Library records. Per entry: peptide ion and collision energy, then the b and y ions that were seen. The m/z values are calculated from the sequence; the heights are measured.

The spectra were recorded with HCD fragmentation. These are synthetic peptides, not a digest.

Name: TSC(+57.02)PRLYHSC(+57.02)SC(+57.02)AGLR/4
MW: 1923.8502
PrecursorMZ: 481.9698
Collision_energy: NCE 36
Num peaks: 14
175.119 709 y1
189.087 174 b2
288.203 87 y2
345.224 709 y3
416.262 622 y4
524.227 130 y9++
576.292 420 y5
579.597 145 y14+++
608.608 348 y15+++
663.324 898 y6
788.877 652 y13++
823.355 637 y7
878.419 72 b7
910.387 999 y8

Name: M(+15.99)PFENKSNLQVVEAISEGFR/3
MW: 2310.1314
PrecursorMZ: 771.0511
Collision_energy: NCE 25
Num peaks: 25
175.119 105 y1
245.095 105 b2
379.209 158 y3
392.164 53 b3
504.261 53 y9++
508.251 158 y4
539.255 105 b9++
595.283 683 y5
603.285 473 b10++
652.819 789 b11++
702.353 473 b12++
708.367 526 y6
766.874 368 b13++
779.405 683 y7
802.393 421 b14++
858.935 105 b15++
895.973 105 y16++
908.447 999 y8
960.495 105 y17++
1007.516 894 y9
1034.029 158 y18++
1077.503 53 b9
1082.555 53 y19++
1106.584 421 y10
1234.643 105 y11

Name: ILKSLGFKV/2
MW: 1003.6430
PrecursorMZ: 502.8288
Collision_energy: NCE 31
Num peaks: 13
118.086 60 y1
227.175 250 b2
246.181 290 y2
389.745 370 y7++
393.250 40 y3
446.287 220 y8++
450.271 140 y4
563.355 170 y5
612.408 60 b6
650.387 509 y6
759.476 110 b7
778.482 999 y7
891.566 430 y8

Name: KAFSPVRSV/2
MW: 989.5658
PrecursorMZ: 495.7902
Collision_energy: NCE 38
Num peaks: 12
200.139 90 b2
205.118 20 y2
279.174 50 y5++
347.208 30 b3
361.219 50 y3
434.240 30 b4
460.288 30 y4
557.341 509 y5
630.361 20 b6
644.373 519 y6
791.441 999 y7
862.478 999 y8

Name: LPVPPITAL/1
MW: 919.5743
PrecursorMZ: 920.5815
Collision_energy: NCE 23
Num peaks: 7
407.265 30 b4
611.376 999 y6
617.402 110 b6
710.445 50 y7
718.450 110 b7
789.487 100 b8
807.497 30 y8